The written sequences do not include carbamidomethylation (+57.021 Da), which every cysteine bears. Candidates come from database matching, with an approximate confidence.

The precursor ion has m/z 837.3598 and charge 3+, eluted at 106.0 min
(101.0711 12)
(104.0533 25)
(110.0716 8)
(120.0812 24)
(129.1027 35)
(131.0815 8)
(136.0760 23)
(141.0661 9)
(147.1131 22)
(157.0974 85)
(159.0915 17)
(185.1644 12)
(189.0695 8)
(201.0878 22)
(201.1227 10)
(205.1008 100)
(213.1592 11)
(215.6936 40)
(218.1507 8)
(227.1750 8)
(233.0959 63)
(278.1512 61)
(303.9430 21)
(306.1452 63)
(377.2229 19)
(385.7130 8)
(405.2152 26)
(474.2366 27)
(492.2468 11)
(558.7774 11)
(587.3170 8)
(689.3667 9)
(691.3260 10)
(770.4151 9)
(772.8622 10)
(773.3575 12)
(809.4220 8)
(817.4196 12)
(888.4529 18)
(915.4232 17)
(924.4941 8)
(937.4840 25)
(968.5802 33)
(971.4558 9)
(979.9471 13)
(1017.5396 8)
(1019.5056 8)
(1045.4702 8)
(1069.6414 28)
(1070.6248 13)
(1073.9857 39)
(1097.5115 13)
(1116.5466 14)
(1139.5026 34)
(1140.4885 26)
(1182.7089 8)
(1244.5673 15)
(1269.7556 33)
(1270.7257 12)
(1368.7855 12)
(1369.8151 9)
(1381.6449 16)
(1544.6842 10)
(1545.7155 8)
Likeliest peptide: TMMGMEWVYHFCPQTAYVMK
Confidence: 90%
Elemental formula: C113H164N26O29S5; Calculated mass: 2509.0761 Da; Error: -7.4 ppm; Bonds covered: 13 of 19; Taxon: Mus musculus; Measured neutral mass: 2509.058 Da
Matched peaks: 205.10 [a2], 233.10 [b2], 278.15 [y2], 1073.99 [y17(2+)], 129.10 [y1-H2O], 1139.50 [y18(2+)], 937.48 [y8], 104.05 [imm M], 120.08 [imm F], 136.08 [imm Y], 147.11 [y1], 377.22 [y3], 159.09 [imm W], 915.42 [y14(2+)], 1381.64 [y11], 1244.57 [y10], 1097.51 [y9], 979.95 [y15(2+)], 773.36 [y12(2+) isotope], 101.07 [imm Q], 1544.68 [y12], 772.86 [y12(2+)], 691.33 [y11(2+)], 189.07 [int. MG], 110.07 [imm H], 1045.47 [y16(2+)]

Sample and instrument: Organism(s): Mus musculus. Experimental condition: genotype: wild type; health: healthy. Enzyme: trypsin. Fragment spectra were generated by HCD and measured on Q Exactive HF-X.